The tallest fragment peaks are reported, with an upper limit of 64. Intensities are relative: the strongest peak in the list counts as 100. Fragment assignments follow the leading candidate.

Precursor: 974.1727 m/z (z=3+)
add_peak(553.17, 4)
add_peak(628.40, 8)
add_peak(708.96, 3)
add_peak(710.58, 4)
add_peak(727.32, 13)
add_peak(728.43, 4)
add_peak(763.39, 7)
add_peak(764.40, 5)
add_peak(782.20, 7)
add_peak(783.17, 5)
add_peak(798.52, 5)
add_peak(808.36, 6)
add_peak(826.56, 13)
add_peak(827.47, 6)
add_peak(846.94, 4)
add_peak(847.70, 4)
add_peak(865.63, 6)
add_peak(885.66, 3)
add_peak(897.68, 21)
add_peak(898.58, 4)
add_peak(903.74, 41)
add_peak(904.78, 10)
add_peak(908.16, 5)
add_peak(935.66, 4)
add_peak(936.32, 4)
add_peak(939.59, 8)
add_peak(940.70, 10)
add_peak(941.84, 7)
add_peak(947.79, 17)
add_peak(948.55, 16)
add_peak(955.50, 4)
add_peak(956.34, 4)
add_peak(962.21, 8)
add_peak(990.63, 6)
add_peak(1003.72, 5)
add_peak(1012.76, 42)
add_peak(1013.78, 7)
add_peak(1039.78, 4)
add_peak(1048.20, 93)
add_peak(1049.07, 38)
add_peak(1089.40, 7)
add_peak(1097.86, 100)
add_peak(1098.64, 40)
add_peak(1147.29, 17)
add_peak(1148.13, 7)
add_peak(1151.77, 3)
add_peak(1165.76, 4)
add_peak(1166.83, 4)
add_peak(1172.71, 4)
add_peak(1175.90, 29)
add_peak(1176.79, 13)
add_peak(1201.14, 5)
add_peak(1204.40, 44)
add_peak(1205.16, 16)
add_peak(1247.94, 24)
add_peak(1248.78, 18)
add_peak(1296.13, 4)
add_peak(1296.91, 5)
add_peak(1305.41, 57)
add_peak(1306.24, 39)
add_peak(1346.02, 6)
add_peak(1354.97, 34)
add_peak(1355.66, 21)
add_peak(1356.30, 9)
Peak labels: 628.40 is b7, 727.32 is b8, 728.43 is b8 M+1, 826.56 is b9, 827.47 is b9 M+1, 846.94 is y15^2, 885.66 is b18^2, 897.68 is b10, 898.58 is b10 M+1, 903.74 is y26^3, 1012.76 is y18^2, 1048.20 is y19^2, 1097.86 is y20^2, 1147.29 is y21^2, 1151.77 is y10, 1175.90 is y22^2 or b23-H2O^2, 1204.40 is y23^2, 1247.94 is y24^2, 1305.41 is y25^2, 1354.97 is y26^2
Suggested sequence: VLVDSGGVVAESDEANNIFLKPISVNHP (firm, 99%)
Elemental formula: C129H206N34O43
Precursor error: -0.5 ppm
Bonds covered: 10 of 27
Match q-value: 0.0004
Observed mass: 2919.496 Da
Residues whose order the peaks leave open: V1-L2, E11-D13, E14-I18, F19-P28

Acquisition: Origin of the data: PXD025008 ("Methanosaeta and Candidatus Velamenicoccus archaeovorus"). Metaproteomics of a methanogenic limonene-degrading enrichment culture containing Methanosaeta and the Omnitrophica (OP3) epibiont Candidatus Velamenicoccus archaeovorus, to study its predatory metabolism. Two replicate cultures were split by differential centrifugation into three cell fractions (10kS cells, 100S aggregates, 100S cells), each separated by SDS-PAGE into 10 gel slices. Sample conditions: run type: fraction series; organism: Methanosaeta and Candidatus Velamenicoccus archaeovorus (enrichment culture); material: cells; medium: methanogenic medium with limonene as carbon source; fraction: gel slice 10. The protein sample was treated with trypsin for digestion. Data were collected with CID fragmentation on LTQ Orbitrap Velos. Fragment tolerance: 0.5 m/z.